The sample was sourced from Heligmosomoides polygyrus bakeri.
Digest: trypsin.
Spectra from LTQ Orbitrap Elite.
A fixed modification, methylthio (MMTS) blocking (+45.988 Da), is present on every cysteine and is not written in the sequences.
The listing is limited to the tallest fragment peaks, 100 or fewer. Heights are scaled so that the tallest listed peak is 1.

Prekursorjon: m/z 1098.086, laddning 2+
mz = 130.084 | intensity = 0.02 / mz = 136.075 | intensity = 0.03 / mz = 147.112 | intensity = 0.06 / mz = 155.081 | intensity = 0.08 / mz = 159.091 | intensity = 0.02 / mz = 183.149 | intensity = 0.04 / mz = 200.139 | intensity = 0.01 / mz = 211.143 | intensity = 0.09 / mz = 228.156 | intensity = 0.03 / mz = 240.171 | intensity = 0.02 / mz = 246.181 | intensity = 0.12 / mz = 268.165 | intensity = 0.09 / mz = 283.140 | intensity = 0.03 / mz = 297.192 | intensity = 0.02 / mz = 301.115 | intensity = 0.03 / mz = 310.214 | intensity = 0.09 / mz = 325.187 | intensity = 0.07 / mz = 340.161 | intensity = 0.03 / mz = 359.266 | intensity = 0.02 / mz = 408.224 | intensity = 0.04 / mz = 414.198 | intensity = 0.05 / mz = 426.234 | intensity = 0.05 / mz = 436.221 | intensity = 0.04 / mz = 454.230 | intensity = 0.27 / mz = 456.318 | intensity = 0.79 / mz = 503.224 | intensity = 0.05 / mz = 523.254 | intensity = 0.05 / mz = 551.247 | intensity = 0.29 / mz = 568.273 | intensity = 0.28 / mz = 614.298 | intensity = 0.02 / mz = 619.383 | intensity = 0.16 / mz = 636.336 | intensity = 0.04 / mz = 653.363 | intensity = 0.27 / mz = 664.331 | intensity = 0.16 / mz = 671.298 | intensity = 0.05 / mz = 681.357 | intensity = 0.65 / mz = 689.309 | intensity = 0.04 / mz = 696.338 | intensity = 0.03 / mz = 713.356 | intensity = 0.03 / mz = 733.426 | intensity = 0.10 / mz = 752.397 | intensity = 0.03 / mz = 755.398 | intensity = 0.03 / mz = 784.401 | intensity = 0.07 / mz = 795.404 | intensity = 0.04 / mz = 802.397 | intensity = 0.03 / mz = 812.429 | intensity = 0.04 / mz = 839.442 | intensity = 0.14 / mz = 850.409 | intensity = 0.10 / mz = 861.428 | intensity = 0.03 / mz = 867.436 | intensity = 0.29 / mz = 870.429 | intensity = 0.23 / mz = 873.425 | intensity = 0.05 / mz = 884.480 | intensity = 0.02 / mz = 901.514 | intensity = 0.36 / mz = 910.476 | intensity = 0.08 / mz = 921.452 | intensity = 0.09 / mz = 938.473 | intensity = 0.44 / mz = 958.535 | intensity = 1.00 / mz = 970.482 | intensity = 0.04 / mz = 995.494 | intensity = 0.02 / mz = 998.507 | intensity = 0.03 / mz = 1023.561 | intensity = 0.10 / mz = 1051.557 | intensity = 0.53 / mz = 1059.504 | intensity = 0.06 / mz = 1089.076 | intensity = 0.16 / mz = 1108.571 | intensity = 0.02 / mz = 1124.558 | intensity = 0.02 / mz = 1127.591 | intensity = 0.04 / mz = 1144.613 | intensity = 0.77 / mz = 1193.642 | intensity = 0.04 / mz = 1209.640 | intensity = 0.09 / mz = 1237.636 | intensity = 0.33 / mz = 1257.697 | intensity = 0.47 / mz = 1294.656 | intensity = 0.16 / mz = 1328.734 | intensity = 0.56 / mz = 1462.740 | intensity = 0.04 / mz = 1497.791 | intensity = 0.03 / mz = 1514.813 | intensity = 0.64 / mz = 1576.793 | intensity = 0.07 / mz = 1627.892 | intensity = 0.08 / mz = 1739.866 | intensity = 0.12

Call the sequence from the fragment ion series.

The precursor appears at m/z 1098.086 with charge 2+; its neutral mass is 2194.157 Da.

y ions read from the C-terminal end; the starting point is water plus a proton (19.018):
y1 147.112: +128.094 = K
y2 246.181: +99.069 = V
y3 359.266: +113.085 = L/I
y4 456.318: +97.052 = P
y5 619.383: +163.065 = Y
y6 733.426: +114.043 = N
y8 901.514: +168.088 = a gap, perhaps A + P
y9 958.535: +57.021 = G
y10 1144.613: +186.078 = W
y11 1257.697: +113.084 = L/I
y12 1328.734: +71.037 = A
y13 1514.813: +186.079 = W
y14 1627.892: +113.079 = L/I
The whole peptide (MH+) lies 567.27 above the last y ion, matching an open gap

In the b series, reading runs from the N-terminus and begins at a proton (1.007):
b2 155.081: +154.074 = a gap, perhaps G + P
b3 268.165: +113.084 = L/I
b4 325.187: +57.022 = G
b5 454.230: +129.043 = E
b6 568.273: +114.043 = N
b7 681.357: +113.084 = L/I
b8 867.436: +186.079 = W
b9 938.473: +71.037 = A
b10 1051.557: +113.084 = L/I
b11 1237.636: +186.079 = W
b12 1294.656: +57.020 = G
b14 1462.740: +168.084 = a gap, perhaps A + P
b15 1576.793: +114.053 = N
b16 1739.866: +163.073 = Y

That gives {154.074}LGENLWALWG{168.084}NYPLVK; these steps do not settle the rest. L is written for L/I.

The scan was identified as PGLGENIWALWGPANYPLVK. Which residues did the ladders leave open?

Gap 154.074 -> PG (154.074)
Gap 168.084 -> PA (168.090)
The whole peptide comes to 2194.158 Da, against 2194.157 measured.

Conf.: 0.99
Marked peaks: 147.11 y1, 246.18 y2, 359.27 y3, 456.32 y4, 619.38 y5, 733.43 y6, 901.51 y8, 958.54 y9, 1144.61 y10, 1257.70 y11, 1328.73 y12, 1514.81 y13, 1627.89 y14, 155.08 b2, 268.17 b3, 325.19 b4, 454.23 b5, 568.27 b6, 681.36 b7, 867.44 b8, 938.47 b9, 1051.56 b10, 1237.64 b11, 1294.66 b12, 1462.74 b14, 1576.79 b15, 1739.87 b16, 130.08 y1-NH3, 884.48 y8-NH3, 1127.59 y10-NH3, 1497.79 y13-NH3, 436.22 b5-H2O, 551.25 b6-NH3, 664.33 b7-NH3, 850.41 b8-NH3, 921.45 b9-NH3, 240.17 a3, 297.19 a4, 426.23 a5, 653.36 a7, 839.44 a8, 910.48 a9, 1023.56 a10, 1209.64 a11, 1089.08 prec-H2O^2, 183.15 int PL-CO, 211.14 int PL, 283.14 int PAN, 301.12 int GEN, 310.21 int PLV, 340.16 int GPAN, 414.20 int LGEN, 136.08 imm. Y, 159.09 imm. W